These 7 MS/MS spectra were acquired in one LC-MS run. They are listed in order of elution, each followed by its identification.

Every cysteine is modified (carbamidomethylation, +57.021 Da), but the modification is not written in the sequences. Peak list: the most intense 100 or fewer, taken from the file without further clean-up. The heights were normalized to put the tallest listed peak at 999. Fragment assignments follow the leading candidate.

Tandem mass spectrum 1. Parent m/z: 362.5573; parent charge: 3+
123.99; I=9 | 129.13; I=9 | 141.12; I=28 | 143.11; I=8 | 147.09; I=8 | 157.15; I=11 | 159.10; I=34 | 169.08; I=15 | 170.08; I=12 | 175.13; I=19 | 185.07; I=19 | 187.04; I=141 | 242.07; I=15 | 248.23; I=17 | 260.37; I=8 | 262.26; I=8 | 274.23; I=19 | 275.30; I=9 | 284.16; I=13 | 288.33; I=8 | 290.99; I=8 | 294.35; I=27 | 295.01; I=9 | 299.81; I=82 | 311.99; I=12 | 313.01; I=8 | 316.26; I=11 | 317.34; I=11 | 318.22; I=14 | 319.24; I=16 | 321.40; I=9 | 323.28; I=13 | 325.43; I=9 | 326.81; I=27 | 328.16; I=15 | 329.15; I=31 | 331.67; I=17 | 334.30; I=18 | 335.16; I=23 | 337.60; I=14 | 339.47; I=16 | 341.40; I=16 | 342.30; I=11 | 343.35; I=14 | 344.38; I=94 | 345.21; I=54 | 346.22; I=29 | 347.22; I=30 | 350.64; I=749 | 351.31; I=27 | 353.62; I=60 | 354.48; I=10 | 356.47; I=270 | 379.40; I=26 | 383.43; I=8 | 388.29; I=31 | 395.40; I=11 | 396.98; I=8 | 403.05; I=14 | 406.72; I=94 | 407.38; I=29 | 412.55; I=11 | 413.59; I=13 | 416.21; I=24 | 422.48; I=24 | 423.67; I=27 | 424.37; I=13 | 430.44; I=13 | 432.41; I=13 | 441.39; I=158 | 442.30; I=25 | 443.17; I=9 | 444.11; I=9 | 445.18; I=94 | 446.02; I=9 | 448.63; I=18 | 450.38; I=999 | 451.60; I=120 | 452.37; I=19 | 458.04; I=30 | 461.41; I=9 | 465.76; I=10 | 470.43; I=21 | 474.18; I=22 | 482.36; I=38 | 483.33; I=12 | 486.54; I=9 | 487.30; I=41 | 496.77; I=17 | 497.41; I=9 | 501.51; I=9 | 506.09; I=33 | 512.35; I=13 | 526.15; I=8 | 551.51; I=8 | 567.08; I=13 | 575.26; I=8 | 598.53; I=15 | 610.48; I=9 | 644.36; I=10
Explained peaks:
- 450.38: y8++
- 356.47: y6++
- 441.39: y8-H2O++
- 187.04: b2
- 406.72: y7++ or b8++
- 299.81: y5++
- 159.10: a2
- 388.29: y3
Peptide matches:
- GESTIPLIKK 0.99

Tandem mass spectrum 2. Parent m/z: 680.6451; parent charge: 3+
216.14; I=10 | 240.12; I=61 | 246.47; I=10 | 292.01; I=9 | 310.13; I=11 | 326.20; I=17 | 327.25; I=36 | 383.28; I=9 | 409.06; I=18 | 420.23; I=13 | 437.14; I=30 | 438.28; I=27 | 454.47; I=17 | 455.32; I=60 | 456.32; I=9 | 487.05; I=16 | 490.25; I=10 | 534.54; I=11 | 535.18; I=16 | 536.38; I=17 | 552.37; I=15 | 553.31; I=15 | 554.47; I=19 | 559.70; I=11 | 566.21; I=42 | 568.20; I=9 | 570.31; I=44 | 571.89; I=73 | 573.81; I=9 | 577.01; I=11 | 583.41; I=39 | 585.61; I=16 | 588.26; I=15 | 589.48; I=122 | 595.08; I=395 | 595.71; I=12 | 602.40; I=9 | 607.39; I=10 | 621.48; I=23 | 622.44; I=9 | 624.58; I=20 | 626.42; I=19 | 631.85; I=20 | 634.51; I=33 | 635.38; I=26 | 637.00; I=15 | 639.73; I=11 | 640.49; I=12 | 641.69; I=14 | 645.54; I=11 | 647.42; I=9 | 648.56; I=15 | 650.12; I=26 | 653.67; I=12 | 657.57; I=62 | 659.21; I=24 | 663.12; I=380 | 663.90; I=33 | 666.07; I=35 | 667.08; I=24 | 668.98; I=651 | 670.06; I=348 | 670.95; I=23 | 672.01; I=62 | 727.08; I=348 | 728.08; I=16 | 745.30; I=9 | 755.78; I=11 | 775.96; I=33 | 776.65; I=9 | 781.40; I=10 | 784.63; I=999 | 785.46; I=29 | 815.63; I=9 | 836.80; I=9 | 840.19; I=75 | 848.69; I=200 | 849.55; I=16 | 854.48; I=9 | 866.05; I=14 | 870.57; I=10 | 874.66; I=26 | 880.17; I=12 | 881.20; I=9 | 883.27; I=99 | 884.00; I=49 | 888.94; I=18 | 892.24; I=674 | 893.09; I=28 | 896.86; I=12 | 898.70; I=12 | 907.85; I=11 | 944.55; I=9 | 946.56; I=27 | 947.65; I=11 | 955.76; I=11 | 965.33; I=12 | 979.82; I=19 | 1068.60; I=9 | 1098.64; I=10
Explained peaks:
- 784.63: y13++
- 892.24: y15++
- 595.08: y15+++
- 727.08: y12++
- 848.69: y14++
- 883.27: y15-H2O++ or y15-NH3++
- 571.89: y9++
- 240.12: b2-H2O
- 455.32: b4-H2O
- 570.31: b5-H2O
- 437.14: y4-NH3
- 621.48: y10++
- 456.32: b4-H2O 13C
Peptide matches:
- EQSQDNPVYYAQYAHAR 0.99

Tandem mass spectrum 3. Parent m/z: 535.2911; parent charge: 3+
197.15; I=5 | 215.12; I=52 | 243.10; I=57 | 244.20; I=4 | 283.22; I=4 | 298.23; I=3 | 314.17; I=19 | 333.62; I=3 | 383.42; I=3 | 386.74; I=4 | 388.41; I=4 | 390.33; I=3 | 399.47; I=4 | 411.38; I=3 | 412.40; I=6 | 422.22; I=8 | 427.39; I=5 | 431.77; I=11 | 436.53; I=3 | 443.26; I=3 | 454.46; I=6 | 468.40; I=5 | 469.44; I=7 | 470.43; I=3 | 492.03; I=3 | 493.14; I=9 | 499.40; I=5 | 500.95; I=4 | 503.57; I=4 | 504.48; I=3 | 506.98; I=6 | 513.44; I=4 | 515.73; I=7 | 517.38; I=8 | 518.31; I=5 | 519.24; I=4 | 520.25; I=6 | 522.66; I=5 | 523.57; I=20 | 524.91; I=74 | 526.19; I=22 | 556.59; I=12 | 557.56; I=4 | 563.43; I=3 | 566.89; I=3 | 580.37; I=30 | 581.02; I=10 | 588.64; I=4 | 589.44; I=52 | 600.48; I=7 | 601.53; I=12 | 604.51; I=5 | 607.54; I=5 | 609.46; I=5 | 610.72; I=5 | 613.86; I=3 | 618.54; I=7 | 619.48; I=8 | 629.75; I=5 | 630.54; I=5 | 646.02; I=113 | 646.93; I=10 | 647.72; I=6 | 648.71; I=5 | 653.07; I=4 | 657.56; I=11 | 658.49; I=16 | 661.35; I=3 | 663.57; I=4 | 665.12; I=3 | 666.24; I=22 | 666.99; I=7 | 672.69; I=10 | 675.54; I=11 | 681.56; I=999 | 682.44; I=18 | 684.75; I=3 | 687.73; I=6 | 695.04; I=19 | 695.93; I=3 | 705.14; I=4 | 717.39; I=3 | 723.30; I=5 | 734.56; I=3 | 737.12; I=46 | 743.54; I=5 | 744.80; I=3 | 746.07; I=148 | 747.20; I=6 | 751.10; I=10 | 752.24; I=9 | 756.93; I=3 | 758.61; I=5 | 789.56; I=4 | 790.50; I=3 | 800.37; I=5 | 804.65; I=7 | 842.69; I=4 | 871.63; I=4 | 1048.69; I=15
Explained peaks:
- 681.56: y12++
- 746.07: y13++
- 646.02: y11++
- 524.91: y9++
- 243.10: b2
- 215.12: a2
- 589.44: y10++
- 737.12: y13-H2O++
- 580.37: y10-H2O++
Peptide matches:
- LEALEPFESAEIKK 0.90

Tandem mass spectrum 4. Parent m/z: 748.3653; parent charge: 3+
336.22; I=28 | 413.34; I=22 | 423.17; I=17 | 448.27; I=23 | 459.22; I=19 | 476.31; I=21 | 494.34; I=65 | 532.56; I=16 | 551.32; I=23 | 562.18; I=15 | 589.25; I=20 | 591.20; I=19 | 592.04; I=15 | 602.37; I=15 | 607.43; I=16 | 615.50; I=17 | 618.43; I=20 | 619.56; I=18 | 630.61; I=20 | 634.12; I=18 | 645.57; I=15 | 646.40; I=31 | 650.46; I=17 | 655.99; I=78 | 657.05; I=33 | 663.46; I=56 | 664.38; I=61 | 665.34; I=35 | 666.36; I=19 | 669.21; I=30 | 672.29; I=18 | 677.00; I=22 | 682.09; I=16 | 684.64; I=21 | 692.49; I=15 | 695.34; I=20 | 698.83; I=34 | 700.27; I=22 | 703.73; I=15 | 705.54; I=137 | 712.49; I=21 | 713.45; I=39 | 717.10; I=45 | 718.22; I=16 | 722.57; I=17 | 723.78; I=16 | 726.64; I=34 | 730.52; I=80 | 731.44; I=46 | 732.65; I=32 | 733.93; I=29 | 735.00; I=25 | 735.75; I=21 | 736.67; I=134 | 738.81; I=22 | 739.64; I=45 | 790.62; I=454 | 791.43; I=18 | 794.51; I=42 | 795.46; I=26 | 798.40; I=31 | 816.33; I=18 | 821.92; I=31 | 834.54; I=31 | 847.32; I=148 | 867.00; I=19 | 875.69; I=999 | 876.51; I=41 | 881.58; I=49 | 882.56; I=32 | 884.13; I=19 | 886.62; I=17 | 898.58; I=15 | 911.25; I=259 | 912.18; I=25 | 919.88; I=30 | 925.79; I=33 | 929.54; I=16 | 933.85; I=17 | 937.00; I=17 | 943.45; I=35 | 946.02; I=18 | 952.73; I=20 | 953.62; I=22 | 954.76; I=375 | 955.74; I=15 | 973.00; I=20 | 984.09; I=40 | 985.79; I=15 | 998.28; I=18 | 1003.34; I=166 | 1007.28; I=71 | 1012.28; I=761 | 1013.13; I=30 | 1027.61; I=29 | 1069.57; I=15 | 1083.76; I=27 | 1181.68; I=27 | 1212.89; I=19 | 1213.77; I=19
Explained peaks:
- 875.69: y16++
- 1012.28: y19++
- 790.62: y14++
- 954.76: y18++
- 911.25: y17++
- 1003.34: y19-H2O++ or y19-NH3++
- 847.32: y15++ or b17++
- 705.54: y12++
- 655.99: y11++
- 494.34: b5
- 664.38: b7
- 665.34: b7 13C
- 336.22: b3
Peptide matches:
- GYDSAGIAVVNDDNTTVFKEK 0.99

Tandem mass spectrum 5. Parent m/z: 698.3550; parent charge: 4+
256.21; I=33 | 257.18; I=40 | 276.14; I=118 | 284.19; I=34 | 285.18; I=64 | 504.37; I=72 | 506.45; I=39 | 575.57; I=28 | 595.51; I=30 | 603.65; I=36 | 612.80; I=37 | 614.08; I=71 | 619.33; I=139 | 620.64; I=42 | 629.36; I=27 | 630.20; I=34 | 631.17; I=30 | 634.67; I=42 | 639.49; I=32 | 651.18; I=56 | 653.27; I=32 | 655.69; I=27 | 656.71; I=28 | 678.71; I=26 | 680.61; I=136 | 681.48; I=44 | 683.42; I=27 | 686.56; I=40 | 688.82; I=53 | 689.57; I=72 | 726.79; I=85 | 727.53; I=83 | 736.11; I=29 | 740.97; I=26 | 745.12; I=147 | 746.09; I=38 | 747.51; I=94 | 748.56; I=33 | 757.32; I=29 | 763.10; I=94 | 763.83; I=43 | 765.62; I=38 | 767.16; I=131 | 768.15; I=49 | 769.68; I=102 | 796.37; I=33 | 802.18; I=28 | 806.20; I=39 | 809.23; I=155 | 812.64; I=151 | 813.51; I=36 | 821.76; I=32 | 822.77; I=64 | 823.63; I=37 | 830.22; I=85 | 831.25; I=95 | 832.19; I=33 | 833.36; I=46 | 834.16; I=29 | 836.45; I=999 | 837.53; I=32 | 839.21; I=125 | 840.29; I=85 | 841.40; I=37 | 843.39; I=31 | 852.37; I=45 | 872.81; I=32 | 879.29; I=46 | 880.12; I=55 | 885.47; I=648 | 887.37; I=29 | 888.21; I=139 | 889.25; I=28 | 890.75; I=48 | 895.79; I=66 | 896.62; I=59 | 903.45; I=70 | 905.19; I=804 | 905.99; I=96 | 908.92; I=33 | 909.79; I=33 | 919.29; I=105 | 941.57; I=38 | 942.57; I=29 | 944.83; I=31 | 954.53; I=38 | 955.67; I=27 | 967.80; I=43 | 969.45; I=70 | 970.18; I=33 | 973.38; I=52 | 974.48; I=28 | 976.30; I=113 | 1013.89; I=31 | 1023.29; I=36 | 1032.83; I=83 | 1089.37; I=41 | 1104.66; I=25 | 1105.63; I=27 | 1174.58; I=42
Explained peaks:
- 836.45: y23+++
- 885.47: y24+++
- 809.23: y15++
- 812.64: y22+++
- 745.12: y14++
- 619.33: y5
- 680.61: y13++
- 839.21: b23+++
- 276.14: y2
- 976.30: y18++
- 919.29: y17++
- 769.68: y21+++
- 747.51: y6
- 763.10: b21+++
- 726.79: y20+++
- 1032.83: y19++
- 727.53: b6
- 504.37: y4
- 903.45: y8
- 285.18: b2
- 1174.58: b10
- 257.18: a2
- 954.53: b8
- 748.56: y6 13C
- 955.67: b8 13C
Peptide matches:
- HFAEELLNGYKEVATNAGVKDVETR 0.99

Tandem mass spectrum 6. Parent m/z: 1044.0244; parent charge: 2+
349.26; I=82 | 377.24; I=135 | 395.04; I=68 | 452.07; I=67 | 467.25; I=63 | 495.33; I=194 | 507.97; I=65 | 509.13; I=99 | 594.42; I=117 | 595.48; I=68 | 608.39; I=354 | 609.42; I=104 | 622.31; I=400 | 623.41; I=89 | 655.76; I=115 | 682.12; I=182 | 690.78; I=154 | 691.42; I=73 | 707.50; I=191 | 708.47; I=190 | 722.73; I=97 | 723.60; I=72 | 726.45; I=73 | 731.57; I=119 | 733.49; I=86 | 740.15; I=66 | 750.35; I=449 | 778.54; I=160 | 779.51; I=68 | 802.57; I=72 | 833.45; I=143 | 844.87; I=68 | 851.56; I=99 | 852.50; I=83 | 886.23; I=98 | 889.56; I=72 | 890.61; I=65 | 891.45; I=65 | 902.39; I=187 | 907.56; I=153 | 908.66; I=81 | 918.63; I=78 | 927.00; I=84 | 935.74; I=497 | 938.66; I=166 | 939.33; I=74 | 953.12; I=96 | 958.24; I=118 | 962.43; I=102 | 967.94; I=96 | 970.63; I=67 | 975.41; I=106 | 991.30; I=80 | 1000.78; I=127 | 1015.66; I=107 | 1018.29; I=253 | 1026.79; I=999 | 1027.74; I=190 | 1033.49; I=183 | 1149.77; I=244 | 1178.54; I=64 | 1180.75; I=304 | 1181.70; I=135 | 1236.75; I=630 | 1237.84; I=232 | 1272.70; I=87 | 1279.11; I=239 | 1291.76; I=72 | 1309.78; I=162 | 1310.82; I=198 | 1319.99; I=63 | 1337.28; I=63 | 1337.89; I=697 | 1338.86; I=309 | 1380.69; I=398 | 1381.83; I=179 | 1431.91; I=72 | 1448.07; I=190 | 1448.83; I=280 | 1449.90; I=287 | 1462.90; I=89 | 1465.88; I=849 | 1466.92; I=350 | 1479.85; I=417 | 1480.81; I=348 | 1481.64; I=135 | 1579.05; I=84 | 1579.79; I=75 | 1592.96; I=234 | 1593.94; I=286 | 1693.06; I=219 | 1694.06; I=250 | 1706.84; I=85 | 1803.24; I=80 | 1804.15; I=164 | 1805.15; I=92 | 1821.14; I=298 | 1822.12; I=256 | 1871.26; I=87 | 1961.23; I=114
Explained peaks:
- 1465.88: y13
- 1337.89: y12
- 1236.75: y11
- 935.74: b16++
- 750.35: b6
- 1479.85: b13
- 622.31: b5
- 1380.69: b12
- 608.39: y5
- 1466.92: y13 13C
- 1480.81: b13 13C
- 1338.86: y12 13C
- 1180.75: b10
- 1821.14: y16
- 1449.90: y13-NH3 13C
- 1593.94: b14 13C
- 1448.83: y13-NH3
- 1822.12: y16 13C
- 1694.06: y15 13C
- 1149.77: y10
- 1592.96: b14
- 1237.84: y11 13C
- 1693.06: y15
- 495.33: y4
- 707.50: y6
- 1033.49: b9-H2O
- 1381.83: b12 13C
- 938.66: b8
- 1309.78: b11
- 778.54: y7
- 907.56: y8
- 833.45: b7-H2O
- 1181.70: b10 13C
- 377.24: b3-H2O
- 594.42: a5
- 609.42: y5 13C
- 509.13: b4
- 851.56: b7
- 1462.90: b13-NH3
- 623.41: b5 13C
- 733.49: b6-NH3 or y13++
- 1706.84: b15
- 1579.05: y14
- 908.66: y8 13C
- 1803.24: y16-H2O
- 1291.76: b11-H2O
- 889.56: y8-H2O
- 779.51: y7 13C
- 1319.99: y12-H2O
Peptide matches:
- HEQNIQTSIEEAVLNYAK 0.99

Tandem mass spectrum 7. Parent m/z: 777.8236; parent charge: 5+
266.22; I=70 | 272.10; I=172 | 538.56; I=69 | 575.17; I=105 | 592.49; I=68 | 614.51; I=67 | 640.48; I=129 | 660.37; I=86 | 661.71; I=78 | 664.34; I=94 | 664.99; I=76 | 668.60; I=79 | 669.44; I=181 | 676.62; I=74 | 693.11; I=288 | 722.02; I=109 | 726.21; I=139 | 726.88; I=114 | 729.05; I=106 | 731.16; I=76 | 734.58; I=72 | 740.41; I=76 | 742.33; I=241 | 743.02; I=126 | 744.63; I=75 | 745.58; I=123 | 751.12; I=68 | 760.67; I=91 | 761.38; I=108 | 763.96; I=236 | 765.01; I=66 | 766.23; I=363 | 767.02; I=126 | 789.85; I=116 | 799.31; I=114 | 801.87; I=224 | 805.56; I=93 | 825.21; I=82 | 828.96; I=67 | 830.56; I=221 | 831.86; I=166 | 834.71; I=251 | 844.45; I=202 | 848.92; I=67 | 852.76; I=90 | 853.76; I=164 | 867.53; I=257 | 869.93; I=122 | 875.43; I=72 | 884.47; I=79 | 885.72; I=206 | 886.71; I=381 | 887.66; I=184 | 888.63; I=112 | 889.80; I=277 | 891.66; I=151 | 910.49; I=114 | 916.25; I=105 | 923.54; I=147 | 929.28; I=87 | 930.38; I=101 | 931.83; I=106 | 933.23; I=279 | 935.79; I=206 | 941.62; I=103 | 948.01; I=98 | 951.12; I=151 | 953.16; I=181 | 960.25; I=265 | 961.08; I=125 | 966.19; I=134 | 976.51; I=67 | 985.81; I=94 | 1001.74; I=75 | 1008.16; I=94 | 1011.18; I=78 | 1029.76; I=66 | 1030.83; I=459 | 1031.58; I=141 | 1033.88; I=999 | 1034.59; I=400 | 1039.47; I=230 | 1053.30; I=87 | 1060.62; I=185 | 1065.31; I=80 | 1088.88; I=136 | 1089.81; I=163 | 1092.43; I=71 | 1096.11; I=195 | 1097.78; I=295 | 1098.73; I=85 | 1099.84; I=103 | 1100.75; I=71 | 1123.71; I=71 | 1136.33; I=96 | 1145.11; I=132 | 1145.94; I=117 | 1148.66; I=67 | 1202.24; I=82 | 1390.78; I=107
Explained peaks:
- 693.11: y15++ or b21+++
- 933.23: b19++
- 889.80: b18++
- 844.45: y8
- 1145.11: b23++
- 1136.33: b23-H2O++
- 664.34: y14++
- 825.21: b17++
- 1011.18: y21++
- 614.51: y6
Peptide matches:
- VAVAGGIKPDTIKDIVAESPDLVIVGGGIANADDPVEAAK 0.90

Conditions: Sample from Staphylococcus aureus subsp. aureus str. Newman. Cleavage enzyme: trypsin. Fragment ions were generated by CID. Fragment masses are of low resolution, good to about 0.5 m/z.